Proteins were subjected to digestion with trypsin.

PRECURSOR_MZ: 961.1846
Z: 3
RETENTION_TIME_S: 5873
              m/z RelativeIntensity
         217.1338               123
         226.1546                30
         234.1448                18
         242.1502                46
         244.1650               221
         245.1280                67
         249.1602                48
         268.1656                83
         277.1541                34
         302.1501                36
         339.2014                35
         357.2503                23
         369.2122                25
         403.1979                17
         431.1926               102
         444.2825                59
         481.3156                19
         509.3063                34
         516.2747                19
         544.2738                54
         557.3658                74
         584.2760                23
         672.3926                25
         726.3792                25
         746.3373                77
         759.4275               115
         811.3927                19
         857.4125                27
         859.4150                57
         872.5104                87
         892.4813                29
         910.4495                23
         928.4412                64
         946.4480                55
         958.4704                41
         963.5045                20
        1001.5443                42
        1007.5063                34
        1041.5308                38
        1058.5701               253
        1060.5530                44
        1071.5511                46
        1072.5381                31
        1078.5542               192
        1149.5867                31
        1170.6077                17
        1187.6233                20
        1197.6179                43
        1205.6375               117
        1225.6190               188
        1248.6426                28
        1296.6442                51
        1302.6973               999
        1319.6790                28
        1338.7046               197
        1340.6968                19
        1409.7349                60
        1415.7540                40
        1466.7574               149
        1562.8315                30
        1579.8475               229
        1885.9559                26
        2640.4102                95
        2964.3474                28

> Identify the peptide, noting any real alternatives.
GLAPAVTTATLHDAFIPFGEISDISLPK (firm, 99%)

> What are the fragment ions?
1302.6973: y12+
1058.5701: y10+
1579.8475: b16+
244.1650: y2+
1466.7574: b15+
217.1338: int PF-CO
1205.6375: y11+
759.4275: y7+
431.1926: int PFGE
2640.4102: y25+
872.5104: y8+
268.1656: int PAV
557.3658: y5+
245.1280: int PF
444.2825: y4+
544.2738: int PFGEI
242.1502: b3+
1001.5443: y9+
1415.7540: y13+
1041.5308: y10-NH3+
302.1501: int PFG
339.2014: b4+
509.3063: b6+
226.1546: y2-H2O+
1562.8315: y14+
1248.6426: b13+
1319.6790: b14+
1885.9559: y17+
672.3926: y6+
369.2122: int PAVT
357.2503: y3+
1187.6233: y11-H2O+
481.3156: a6+

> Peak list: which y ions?
y2, y3, y4, y5, y6, y7, y8, y9, y10, y11, y12, y13, y14, y17 and y25.

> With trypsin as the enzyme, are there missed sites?
No missed cleavages.

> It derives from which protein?
RRM domain-containing protein (SMACR_06729, A0A8S8ZQ38), residues 108 to 135.

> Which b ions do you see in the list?
b3, b4, b6, b13, b14, b15 and b16.